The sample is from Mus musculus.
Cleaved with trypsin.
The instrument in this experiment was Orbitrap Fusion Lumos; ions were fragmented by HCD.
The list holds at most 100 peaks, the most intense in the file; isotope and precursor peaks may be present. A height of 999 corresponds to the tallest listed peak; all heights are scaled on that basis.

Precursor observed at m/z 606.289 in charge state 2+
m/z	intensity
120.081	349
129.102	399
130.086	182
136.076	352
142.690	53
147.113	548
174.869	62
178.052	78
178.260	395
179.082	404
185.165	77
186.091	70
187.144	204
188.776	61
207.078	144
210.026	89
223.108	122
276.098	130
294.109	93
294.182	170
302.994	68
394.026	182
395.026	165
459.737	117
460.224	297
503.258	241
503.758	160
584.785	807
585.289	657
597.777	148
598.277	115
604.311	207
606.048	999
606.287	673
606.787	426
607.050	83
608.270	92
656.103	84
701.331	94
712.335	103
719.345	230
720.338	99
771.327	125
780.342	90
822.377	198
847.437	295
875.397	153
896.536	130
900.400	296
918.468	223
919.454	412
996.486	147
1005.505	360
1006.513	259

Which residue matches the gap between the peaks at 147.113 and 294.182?
It works out to 147.069, which fits phenylalanine (F) (residue mass 147.068).

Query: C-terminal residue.
K (lysine).

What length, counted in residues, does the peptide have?
The peptide has 9 residues.

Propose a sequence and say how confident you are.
{"[Carbamyl]-YSAKDYFFK": 0.90}

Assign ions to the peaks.
y1	147.113
y2	294.182
y4	604.311
y5	719.345
y6	847.437
y7	918.468
y7^2+	459.737
y8	1005.505
y8^2+	503.258
b1	207.078
b2	294.109
b5	608.270
b6	771.327
y1-H2O	129.102
y1-NH3	130.086
y5-H2O	701.331
b2-H2O	276.098
b7-H2O	900.400
a1	179.082
precursor-NH3^2+	597.777
precursor^2+	606.287
Imm-F	120.081
Imm-Y	136.076
y8^2+ M+1	503.758
precursor-NH3^2+ M+1	598.277
precursor^2+ M+1	606.787
y8 M+1	1006.513

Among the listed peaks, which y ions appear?
y1, y2, y4, y5, y6, y7 and y8.

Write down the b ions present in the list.
b1, b2, b5 and b6.